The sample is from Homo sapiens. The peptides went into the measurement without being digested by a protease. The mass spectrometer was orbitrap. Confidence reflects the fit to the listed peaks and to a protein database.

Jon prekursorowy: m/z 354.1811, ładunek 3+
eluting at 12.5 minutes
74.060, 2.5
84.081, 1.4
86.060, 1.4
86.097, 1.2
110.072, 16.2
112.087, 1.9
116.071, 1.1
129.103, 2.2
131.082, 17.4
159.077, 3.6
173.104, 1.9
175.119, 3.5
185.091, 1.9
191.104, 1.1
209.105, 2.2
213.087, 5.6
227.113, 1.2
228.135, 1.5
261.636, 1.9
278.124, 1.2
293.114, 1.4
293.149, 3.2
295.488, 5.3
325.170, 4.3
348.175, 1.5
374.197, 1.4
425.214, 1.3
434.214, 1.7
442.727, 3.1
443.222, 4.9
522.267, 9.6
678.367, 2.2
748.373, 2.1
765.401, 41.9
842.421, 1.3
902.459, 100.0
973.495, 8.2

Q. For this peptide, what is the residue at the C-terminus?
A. Arginine, written R.

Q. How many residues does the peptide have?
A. 9 residues in total.

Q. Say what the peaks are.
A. 110.072: Imm-H, 112.087: Imm-R-NH3, 131.082: a2+, 159.077: b2+, 175.119: y1+, 185.091: internal PS, 209.105: internal AH, 261.636: y4++, 278.124: b3-H2O+, 325.170: y8+++, 348.175: precursor-H2O+++, 374.197: y6-H2O++, 425.214: y3+, 442.727: y7-H2O++, 443.222: y7-NH3++, 522.267: y4+, 678.367: y5+, 748.373: y6-NH3+, 765.401: y6+, 902.459: y7+, 973.495: y8+

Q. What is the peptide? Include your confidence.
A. SAHSRPSYR, high